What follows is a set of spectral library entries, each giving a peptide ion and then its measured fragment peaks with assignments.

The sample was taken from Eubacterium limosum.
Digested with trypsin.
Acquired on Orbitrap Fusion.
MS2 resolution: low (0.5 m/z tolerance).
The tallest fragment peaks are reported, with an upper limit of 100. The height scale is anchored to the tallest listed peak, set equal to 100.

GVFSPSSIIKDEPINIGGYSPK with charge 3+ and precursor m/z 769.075
(359.3,6) / (391.1,3) <b4> / (432.2,6) / (458.3,3) / (523.4,9) <y10++> / (596.3,11) / (597.1,3) / (608.3,11) <y6>
(609.3,3) <y6 13C> / (613.0,3) / (622.4,5) / (630.8,5) / (632.3,7) / (639.3,11) <y18+++> / (669.9,17) / (672.2,3)
(679.0,14) / (679.8,3) / (680.4,3) / (698.8,4) / (707.6,14) / (709.6,4) / (711.0,6) / (712.0,3)
(716.4,3) / (717.3,30) <y20+++> / (718.2,6) / (719.2,3) / (721.3,3) <y7> / (722.5,4) / (726.6,6) / (728.2,14)
(729.2,5) / (732.5,3) / (734.0,100) / (734.8,77) / (736.0,10) / (737.1,3) / (738.3,3) / (739.3,4)
(742.1,10) / (743.0,13) / (743.7,9) / (744.7,4) / (747.8,7) / (748.8,11) / (750.9,6) / (757.2,5)
(758.2,3) / (759.8,10) / (760.6,5) / (779.5,4) / (787.4,3) / (788.4,6) / (793.1,5) / (811.3,4)
(835.4,9) <y8> / (836.5,4) <y8 13C> / (840.9,4) / (845.5,7) / (846.5,4) / (849.6,12) <b16++> / (850.5,5) / (865.7,3)
(866.4,5) / (872.1,4) / (873.0,3) / (913.6,3) / (922.0,24) / (922.9,5) / (944.6,3) / (948.6,3) <y9>
(958.2,32) <y18++> / (959.1,14) / (969.7,3) / (975.2,3) / (978.5,25) / (979.4,5) / (987.9,4) / (988.6,3)
(1001.7,12) <y19++> / (1002.5,8) / (1019.5,3) / (1027.8,18) / (1028.5,25) <y10-NH3> / (1029.4,3) <y10-NH3 13C> / (1030.7,3) / (1031.6,5)
(1045.5,7) / (1046.5,5) / (1067.2,3) / (1075.2,19) <y20++> / (1076.0,10) / (1080.3,3) / (1081.2,5) / (1088.5,5)
(1106.6,3) / (1191.6,12) / (1260.6,4) <b12> / (1261.6,3) <b12 13C>
Conf.: 0.99

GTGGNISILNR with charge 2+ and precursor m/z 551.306
(185.1,10) / (213.1,10) / (289.2,12) <y2> / (342.1,4) / (352.1,5) / (370.2,11) <b5-NH3> / (402.2,29) <y3> / (403.2,6) <y3 13C>
(427.9,4) / (437.0,16) / (443.8,5) / (450.4,8) / (458.8,10) / (465.3,13) / (466.2,4) / (472.2,13) <y9++ or a6>
(480.7,16) / (482.2,14) <b6-H2O> / (483.3,26) <b6-NH3> / (484.2,4) <b6-NH3 13C> / (485.3,5) / (494.6,11) / (498.4,11) <y4-NH3> / (500.3,13) <b6>
(501.3,4) <b6 13C> / (506.6,4) / (508.5,6) / (510.2,15) / (512.1,5) / (514.6,21) / (515.6,75) <y4> / (516.4,26) <y4 13C>
(517.1,9) / (519.4,5) / (520.2,8) / (520.9,7) / (522.0,4) / (523.1,5) / (524.5,87) / (525.3,23)
(526.1,15) / (528.3,8) / (529.5,6) / (531.0,11) / (533.1,15) / (533.9,24) / (535.8,5) / (539.4,4)
(540.2,4) / (542.2,74) <precursor-H2O++> / (542.8,50) / (545.0,13) / (545.7,5) / (558.5,6) / (563.3,8) / (564.4,7)
(569.3,5) <b7-H2O> / (570.2,4) / (589.5,6) / (595.3,6) / (601.5,8) / (602.3,81) <y5> / (603.4,24) <y5 13C> / (615.5,6)
(634.4,6) / (652.3,23) / (658.3,100) / (664.1,20) / (665.1,9) / (670.4,6) / (675.1,8) / (682.2,10) <b8-H2O>
(683.3,7) / (695.8,6) / (697.2,4) / (700.3,8) <b8> / (703.2,7) / (704.0,10) / (709.3,4) / (715.5,18) <y6>
(716.4,7) <y6 13C> / (718.5,4) / (719.4,4) / (720.6,12) / (727.0,44) / (727.9,13) / (746.9,7) / (767.4,5)
(768.5,4) / (796.4,4) <b9-NH3> / (802.4,4) / (813.4,5) <b9> / (829.4,6) <y7> / (837.0,9) / (846.2,4) / (890.4,15)
(899.4,4) / (900.4,7) / (901.4,4) / (943.5,7) <y9>
Conf.: 0.99

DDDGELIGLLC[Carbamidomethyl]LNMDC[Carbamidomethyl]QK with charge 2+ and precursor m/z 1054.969
(435.2,3) <y3> / (512.5,2) / (528.4,5) / (529.3,2) / (530.3,3) / (532.3,2) / (550.3,13) <y4> / (551.2,2) <y4 13C>
(600.3,3) / (625.2,3) / (627.4,7) <b6-H2O> / (643.5,5) / (645.3,19) <b6> / (646.4,4) <b6 13C> / (681.5,11) <y5> / (713.3,4)
(733.4,2) / (740.4,7) <b7-H2O> / (741.5,4) <b7-H2O 13C> / (758.4,32) <b7> / (759.4,13) <b7 13C> / (795.3,31) <y6> / (796.3,7) <y6 13C> / (797.3,5)
(798.5,2) / (799.5,2) / (815.5,7) <b8> / (853.6,2) / (858.1,28) / (859.1,21) / (869.9,2) / (877.1,6)
(883.1,2) / (892.4,2) / (908.5,13) <y7> / (909.6,5) <y7 13C> / (910.5,12) <b9-H2O> / (911.5,4) <b9-H2O 13C> / (923.1,2) / (926.0,3)
(926.6,2) / (928.4,30) <b9> / (929.5,14) <b9 13C> / (990.7,2) / (1020.3,3) / (1023.5,15) <b10-H2O> / (1024.6,8) <b10-H2O 13C> / (1033.0,2)
(1034.5,3) / (1037.4,3) / (1038.3,2) / (1041.6,25) <b10> / (1042.6,13) <b10 13C> / (1046.2,12) <precursor-H2O++> / (1068.5,43) <y8> / (1069.5,31) <y8 13C>
(1070.5,6) / (1086.5,2) / (1155.4,3) / (1165.6,3) / (1181.6,48) <y9> / (1182.6,29) <y9 13C> / (1183.6,11) / (1201.6,10) <b11>
(1202.5,2) <b11 13C> / (1203.8,2) / (1223.9,3) / (1253.7,3) / (1294.7,12) <y10> / (1295.6,4) <y10 13C> / (1296.7,6) <b12-H2O> / (1314.8,15) <b12>
(1315.7,9) <b12 13C> / (1316.6,3) / (1334.7,4) <y11-NH3> / (1351.7,100) <y11> / (1352.7,60) <y11 13C> / (1353.6,23) / (1354.6,5) / (1428.8,6) <b13>
(1429.8,7) / (1446.9,2) / (1464.8,23) <y12> / (1465.8,15) <y12 13C> / (1466.8,6) / (1542.7,3) <b14-NH3> / (1559.9,9) <b14 or y13-H2O> / (1560.8,6)
(1561.7,2) / (1562.8,2) / (1577.8,7) <y13> / (1578.9,4) <y13 13C> / (1579.8,2) / (1657.6,3) / (1674.8,9) <b15> / (1675.9,3) <b15 13C>
(1716.6,2) / (1834.8,3) <b16> / (1945.0,2) / (1963.1,2)
Conf.: 0.99

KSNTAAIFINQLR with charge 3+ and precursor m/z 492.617
(175.0,2) <y1> / (248.6,1) / (265.7,2) / (288.2,9) <y2> / (313.5,2) / (322.2,4) / (323.0,2) / (329.5,2)
(337.4,3) / (343.5,4) / (372.8,2) / (379.3,4) / (380.2,2) / (385.1,1) / (387.2,2) / (389.1,2)
(395.0,2) / (395.9,15) <y6++> / (397.4,2) / (398.2,1) / (403.4,2) / (404.3,1) / (408.2,2) / (416.3,3) <y3>
(417.3,19) <b8++> / (418.3,2) / (420.4,7) / (429.4,1) / (431.2,1) / (439.3,3) / (443.6,2) / (452.3,6) <y7++>
(454.5,1) / (455.9,2) / (457.7,100) / (458.8,3) / (459.8,3) / (461.1,3) / (461.9,2) / (465.0,7)
(465.8,5) / (466.6,5) / (470.9,7) / (473.8,20) <b9++> / (475.0,4) / (477.6,1) / (480.1,2) / (483.0,5)
(484.1,7) / (484.8,4) / (485.9,6) / (486.7,6) / (497.4,1) / (512.3,1) / (513.5,2) / (522.0,3)
(523.0,1) / (525.4,4) / (530.3,23) <y4> / (531.3,5) <y4 13C> / (532.4,1) / (537.2,2) / (545.7,2) / (557.2,2)
(558.1,3) / (569.5,2) / (570.3,2) / (571.8,2) / (573.2,6) <b6> / (574.2,2) <b6 13C> / (579.9,2) / (585.8,2)
(586.8,2) / (593.1,2) / (594.9,14) <b11++> / (595.9,2) / (625.0,2) / (626.3,4) / (637.5,2) / (638.7,1)
(643.3,15) <y5> / (644.1,3) <y5 13C> / (651.5,11) <b12++> / (652.3,2) / (655.5,1) / (667.2,5) / (668.1,2) / (673.2,3)
(686.2,21) <b7> / (687.3,6) <b7 13C> / (698.3,2) / (699.7,1) / (773.2,1) / (784.7,1) / (790.5,5) <y6> / (791.5,2) <y6 13C>
(833.4,7) <b8> / (834.3,4) <b8 13C> / (839.3,2) / (946.5,2) <b9>
Conf.: 0.99